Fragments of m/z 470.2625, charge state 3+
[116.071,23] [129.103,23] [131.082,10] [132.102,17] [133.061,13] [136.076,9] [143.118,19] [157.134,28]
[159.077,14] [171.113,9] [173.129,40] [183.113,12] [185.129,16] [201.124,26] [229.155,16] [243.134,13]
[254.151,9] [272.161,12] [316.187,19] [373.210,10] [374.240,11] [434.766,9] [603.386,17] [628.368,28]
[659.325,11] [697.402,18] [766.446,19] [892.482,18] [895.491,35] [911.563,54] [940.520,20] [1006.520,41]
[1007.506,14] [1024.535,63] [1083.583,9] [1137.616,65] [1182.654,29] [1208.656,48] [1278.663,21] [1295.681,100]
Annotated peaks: 131.082 internal SA-28 | 133.061 y1 | 136.076 Y immonium | 157.134 internal AL-28 | 159.077 internal SA | 173.129 a2 | 183.113 b2-18 | 185.129 internal AL | 201.124 b2 | 243.134 internal LE | 254.151 b3-18 | 272.161 b3 | 374.240 y3 | 603.386 y5 | 766.446 y6 | 895.491 y7 | 1006.520 y8-18 | 1007.506 y8-17 | 1024.535 y8 | 1137.616 y9 | 1208.656 y10 | 1278.663 y11-17 | 1295.681 y11
Candidates, best first:
1) LSALEEYTKKLN 99%
Modified residues: none
Error: +3.3 ppm
Bond coverage: 9 of 11
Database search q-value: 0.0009
Protein match: Apolipoprotein A-I (APOA1, P02647)
Protein's organism: Homo sapiens
Measured neutral mass: 1407.766 Da
Residues whose order the peaks leave open: T8-K9, K10-L11

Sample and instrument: Biological source: Homo sapiens. Conditions of this sample: material: ovarian tumor tissue; clinical group: high-grade serous ovarian carcinoma; extract: MHC class I immunoprecipitated peptides (W6/32). The peptides were not produced by a protease digestion step. MS/MS acquired on Q Exactive HF.